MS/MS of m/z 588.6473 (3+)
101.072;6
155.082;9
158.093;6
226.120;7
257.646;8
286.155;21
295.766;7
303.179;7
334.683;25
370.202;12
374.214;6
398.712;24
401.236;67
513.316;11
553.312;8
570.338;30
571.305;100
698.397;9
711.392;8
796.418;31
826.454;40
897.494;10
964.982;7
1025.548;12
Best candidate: [TMT6plex]-GNP[Oxidation]GPAGAAGAQGPIGAR, 0.75
Precursor neutral mass: 1762.920 Da
What each peak is:
| m/z | ion |
|---|---|
| 101.072 | imm. Q |
| 155.082 | int GP |
| 158.093 | y1-NH3 |
| 226.120 | int GPA |
| 286.155 | y3-NH3 |
| 303.179 | y3 |
| 401.236 | b2 |
| 513.316 | y5 |
| 553.312 | y6-NH3 |
| 570.338 | y6 |
| 571.305 | b4 |
| 698.397 | y7 |
| 796.418 | b7 |
| 826.454 | y9 |
| 897.494 | y10 |
| 1025.548 | y12 |

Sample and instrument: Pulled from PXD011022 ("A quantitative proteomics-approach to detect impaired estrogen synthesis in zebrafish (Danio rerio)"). Species of origin: Danio rerio. The digesting enzyme was trypsin. Acquisition instrument: Q Exactive.